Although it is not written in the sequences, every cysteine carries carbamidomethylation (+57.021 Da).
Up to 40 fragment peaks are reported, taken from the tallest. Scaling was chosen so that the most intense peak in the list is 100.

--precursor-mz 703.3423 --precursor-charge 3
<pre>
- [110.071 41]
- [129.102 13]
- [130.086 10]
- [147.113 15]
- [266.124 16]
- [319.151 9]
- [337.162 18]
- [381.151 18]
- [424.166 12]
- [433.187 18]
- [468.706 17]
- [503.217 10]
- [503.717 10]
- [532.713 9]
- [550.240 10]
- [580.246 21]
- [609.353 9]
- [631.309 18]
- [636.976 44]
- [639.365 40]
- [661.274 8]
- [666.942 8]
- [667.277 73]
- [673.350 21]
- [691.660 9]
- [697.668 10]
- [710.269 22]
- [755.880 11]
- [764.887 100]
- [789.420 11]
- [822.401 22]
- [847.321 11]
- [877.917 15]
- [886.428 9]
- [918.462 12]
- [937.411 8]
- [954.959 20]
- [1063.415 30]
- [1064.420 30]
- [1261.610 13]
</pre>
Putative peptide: AQHQDPGLGGTQEGARGEATK (confidence 0.90)
PTMs: none | Monoisotopic mass: 2107.0043 Da | Precursor error: +0.4 ppm | Matched intensity: 56% | Protein: DnaJ homolog subfamily B member 2 (DNAJB2, P25686) | Location: 289-309
Annotation: imm(H) (110.071); y1-H2O (129.102); y1-NH3 (130.086); y1 (147.113); int(QH) (266.124); b3-H2O (319.151); b3 (337.162); int(HQD) (381.151); b5 (580.246); y13²⁺ (631.309); y19³⁺ (636.976); precursor-NH3³⁺ (697.668); y16-H2O²⁺ (755.880); y16²⁺ (764.887); y8 (789.420); y17²⁺ (822.401); y18-NH3²⁺ (877.917); y18²⁺ (886.428); y9 (918.462); y19²⁺ (954.959); y13 (1261.610)

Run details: Source organism: Homo sapiens. Conditions of this sample: material: right atrium biopsy; clinical group: mitral valve regurgitation; fraction: 9. The protein sample was treated with trypsin for digestion. Peptides were fragmented with HCD and the spectra were recorded on Q Exactive.